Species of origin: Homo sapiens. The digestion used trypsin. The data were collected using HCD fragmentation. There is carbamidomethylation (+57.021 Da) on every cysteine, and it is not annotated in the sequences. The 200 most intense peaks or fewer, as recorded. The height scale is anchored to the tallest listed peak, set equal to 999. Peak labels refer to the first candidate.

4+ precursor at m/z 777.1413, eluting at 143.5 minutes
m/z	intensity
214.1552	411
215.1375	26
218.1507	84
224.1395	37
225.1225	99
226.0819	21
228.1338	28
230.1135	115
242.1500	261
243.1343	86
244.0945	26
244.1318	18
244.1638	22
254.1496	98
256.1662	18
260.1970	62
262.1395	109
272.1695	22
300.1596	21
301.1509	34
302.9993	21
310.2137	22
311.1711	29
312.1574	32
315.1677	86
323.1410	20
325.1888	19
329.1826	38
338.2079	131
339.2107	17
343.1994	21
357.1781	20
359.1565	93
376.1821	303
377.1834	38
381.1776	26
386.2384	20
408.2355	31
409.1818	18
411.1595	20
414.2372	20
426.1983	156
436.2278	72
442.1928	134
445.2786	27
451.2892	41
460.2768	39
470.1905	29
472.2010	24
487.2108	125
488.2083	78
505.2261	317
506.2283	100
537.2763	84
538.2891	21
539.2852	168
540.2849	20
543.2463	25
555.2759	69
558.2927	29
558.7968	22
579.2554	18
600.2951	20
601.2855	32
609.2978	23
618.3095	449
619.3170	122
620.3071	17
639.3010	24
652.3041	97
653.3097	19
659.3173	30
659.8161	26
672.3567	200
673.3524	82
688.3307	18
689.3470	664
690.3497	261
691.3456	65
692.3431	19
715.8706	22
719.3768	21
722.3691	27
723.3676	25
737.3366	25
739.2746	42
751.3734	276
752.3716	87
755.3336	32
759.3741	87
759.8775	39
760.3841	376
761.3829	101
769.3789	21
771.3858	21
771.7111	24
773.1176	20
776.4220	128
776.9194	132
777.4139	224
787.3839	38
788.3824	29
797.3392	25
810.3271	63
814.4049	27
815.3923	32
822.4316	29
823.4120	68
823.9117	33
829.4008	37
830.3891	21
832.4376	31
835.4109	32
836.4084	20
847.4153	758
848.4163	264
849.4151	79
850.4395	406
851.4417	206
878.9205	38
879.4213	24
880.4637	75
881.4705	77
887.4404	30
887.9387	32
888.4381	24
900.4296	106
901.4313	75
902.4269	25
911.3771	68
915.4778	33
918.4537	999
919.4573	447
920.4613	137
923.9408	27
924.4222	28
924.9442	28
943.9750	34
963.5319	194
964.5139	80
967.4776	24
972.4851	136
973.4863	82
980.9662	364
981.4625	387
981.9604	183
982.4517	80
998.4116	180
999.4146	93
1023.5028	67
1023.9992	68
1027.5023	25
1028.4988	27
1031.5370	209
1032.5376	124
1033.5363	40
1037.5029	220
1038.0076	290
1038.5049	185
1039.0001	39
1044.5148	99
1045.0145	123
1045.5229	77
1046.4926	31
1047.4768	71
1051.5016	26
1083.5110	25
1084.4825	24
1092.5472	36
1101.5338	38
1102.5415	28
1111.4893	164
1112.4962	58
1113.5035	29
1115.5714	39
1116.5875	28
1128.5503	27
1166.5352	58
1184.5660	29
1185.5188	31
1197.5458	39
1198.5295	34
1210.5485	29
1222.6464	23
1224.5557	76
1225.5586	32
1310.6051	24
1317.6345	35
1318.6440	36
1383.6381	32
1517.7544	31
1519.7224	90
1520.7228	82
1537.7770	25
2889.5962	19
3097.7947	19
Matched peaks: {"262.1395": "y2", "376.1821": "y3", "505.2261": "y4", "618.3095": "y5", "689.3470": "y6", "760.3841": "y7", "847.4153": "y8", "918.4537": "y9", "1031.5370": "y10", "242.1500": "b2", "436.2278": "b4", "537.2763": "b5", "652.3041": "b6", "751.3734": "b7", "850.4395": "b8", "963.5319": "b9", "1222.6464": "b12", "1519.7224": "b14", "923.9408": "b17(2+)", "980.9662": "b18(2+)", "1037.5029": "b19(2+)", "244.1318": "y2-H2O", "359.1565": "y3-NH3", "487.2108": "y4-H2O", "600.2951": "y5-H2O", "601.2855": "y5-NH3", "829.4008": "y8-H2O", "830.3891": "y8-NH3", "224.1395": "b2-H2O", "225.1225": "b2-NH3", "832.4376": "b8-H2O", "1028.4988": "b19-H2O(2+)", "214.1552": "a2", "408.2355": "a4", "215.1375": "int. LE-CO", "226.0819": "int. EN-H2O", "228.1338": "int. NI", "230.1135": "int. ASA", "243.1343": "int. LE", "244.0945": "int. EN", "256.1662": "int. AAL", "301.1509": "int. ASAA", "343.1994": "int. IASA", "357.1781": "int. ENI", "411.1595": "int. GHTD", "442.1928": "int. PTEN", "472.2010": "int. LEND", "555.2759": "int. PTENI", "377.1834": "y3 M+1", "506.2283": "y4 M+1", "619.3170": "y5 M+1", "653.3097": "b6 M+1", "690.3497": "y6 M+1", "752.3716": "b7 M+1", "761.3829": "y7 M+1", "848.4163": "y8 M+1", "849.4151": "y8 M+2", "851.4417": "b8 M+1", "919.4573": "y9 M+1", "920.4613": "y9 M+2", "981.4625": "b18(2+) M+1", "981.9604": "b18(2+) M+2", "1032.5376": "y10 M+1", "1033.5363": "y10 M+2", "1038.0076": "b19(2+) M+1", "1038.5049": "b19(2+) M+2", "1039.0001": "b19(2+) M+3", "1520.7228": "b14 M+1"}
ID: LQGHTDVVISTACHPTENIIASAALENDK isolated at M+1
Estimated confidence: fairly confident, 90%
Chemical formula: C131H214N38O47S
Explained intensity: 64%
Organism: Homo sapiens
Neutral mass: 3104.536 Da (M+1 peak)
Residues whose order the peaks leave open: L1-Q2, G3-H4, S10-A12, C13-H14, P15-E17, D28-K29